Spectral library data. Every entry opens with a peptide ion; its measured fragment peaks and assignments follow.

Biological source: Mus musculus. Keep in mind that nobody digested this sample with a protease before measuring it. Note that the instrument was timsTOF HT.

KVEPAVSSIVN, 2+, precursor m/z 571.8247
232.124 (13),
288.156 (23) [internal SSI],
327.210 (10),
339.685 (10),
342.975 (10),
356.101 (11),
357.213 (25) [b(3)],
363.678 (13),
371.719 (10),
381.716 (18),
387.225 (23) [internal VSSI],
390.707 (10),
390.715 (26) [b(8)-18(2+)],
422.873 (13),
447.256 (16) [b(9)-18(2+)],
450.270 (11),
461.932 (10),
517.264 (10),
525.302 (50) [b(5)],
534.988 (11),
545.785 (14),
547.325 (13),
549.330 (11),
608.863 (12),
612.826 (14),
624.371 (63) [b(6)],
640.596 (13),
644.358 (13),
668.304 (10),
712.401 (15),
713.423 (12),
780.414 (16),
780.427 (34) [b(8)-18],
798.436 (85) [b(8)],
883.530 (22) [a(9)],
893.502 (14) [b(9)-18],
911.519 (100) [b(9)],
929.486 (11),
1010.589 (43) [b(10)],
1014.588 (11)
Reliability: 0.99

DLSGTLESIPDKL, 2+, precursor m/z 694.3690
201.118 (8),
330.162 (4),
341.182 (20) [internal PDK],
373.174 (4) [b(4)],
375.223 (7) [y(3)],
446.229 (4),
454.262 (3) [y(4)-18],
455.265 (3),
456.208 (17) [b(5)-18],
470.224 (5),
472.277 (100) [y(4)],
474.222 (7) [b(5)],
488.241 (4),
499.282 (3) [y(9)-18(2+)],
516.232 (3),
541.299 (3),
557.258 (3),
569.297 (7) [b(6)-18],
571.306 (6) [y(11)-18(2+)],
580.813 (3),
585.363 (12) [y(5)],
670.349 (4),
672.390 (8) [y(6)],
673.399 (8),
685.868 (3) [p-17(2+)],
716.343 (8) [b(7)],
784.402 (3) [y(7)-17],
785.367 (12) [b(8)-18],
801.432 (12) [y(7)],
803.377 (4) [b(8)],
873.989 (4),
880.434 (3),
898.448 (9) [b(9)-18],
898.464 (3),
914.514 (11) [y(8)],
914.533 (4),
916.456 (3) [b(9)],
1072.582 (15) [y(10)],
1159.607 (14),
1159.632 (4) [y(11)]
Reliability: 0.99